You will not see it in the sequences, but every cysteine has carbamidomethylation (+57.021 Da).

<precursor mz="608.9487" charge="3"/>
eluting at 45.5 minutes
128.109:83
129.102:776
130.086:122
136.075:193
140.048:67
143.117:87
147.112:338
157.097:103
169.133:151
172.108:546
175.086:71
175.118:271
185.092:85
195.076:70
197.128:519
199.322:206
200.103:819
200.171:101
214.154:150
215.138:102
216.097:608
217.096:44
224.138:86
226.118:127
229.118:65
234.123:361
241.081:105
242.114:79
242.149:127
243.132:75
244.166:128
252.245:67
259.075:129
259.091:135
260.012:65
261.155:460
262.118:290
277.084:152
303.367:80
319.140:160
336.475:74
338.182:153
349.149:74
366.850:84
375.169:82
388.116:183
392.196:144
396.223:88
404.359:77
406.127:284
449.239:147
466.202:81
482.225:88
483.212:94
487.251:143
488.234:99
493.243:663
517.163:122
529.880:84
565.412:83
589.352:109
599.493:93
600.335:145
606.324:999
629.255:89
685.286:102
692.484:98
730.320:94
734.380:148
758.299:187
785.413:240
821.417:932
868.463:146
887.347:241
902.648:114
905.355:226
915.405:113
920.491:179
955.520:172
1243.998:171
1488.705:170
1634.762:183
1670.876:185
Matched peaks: y1-H2O (129.102) | y1-NH3 (130.086) | y1 (147.112) | a2 (214.154) | b2-H2O (224.138) | b2 (242.149) | y2 (261.155) | y3-NH3 (375.169) | int(EEM[Oxidation]-H2O) (388.116) | y3 (392.196) | int(EEM[Oxidation]) (406.127) | b4-H2O (482.225) | b4-NH3 (483.212) | y4 (493.243) | y5 (606.324) | b5-H2O (629.255) | y6 (734.380) | b6-H2O (758.299) | y7 (821.417) | b7-H2O (887.347) | b7 (905.355) | y8 (920.491)
Top candidate: QLEEM[Oxidation]EEVSQITMNK, probability 99%
Mods: oxidation on M5; Monoisotopic mass: 1823.8281 Da; Share of listed intensity explained: 41%; Cleavages seen: 9 of 14; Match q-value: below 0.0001; Measured neutral mass: 1823.824 Da; Order not fixed by the main ion series: Q1-L2, E3-E7

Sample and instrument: The biological material was derived from Schistosoma mansoni. For digestion, trypsin was used. Recorded on Q Exactive HF.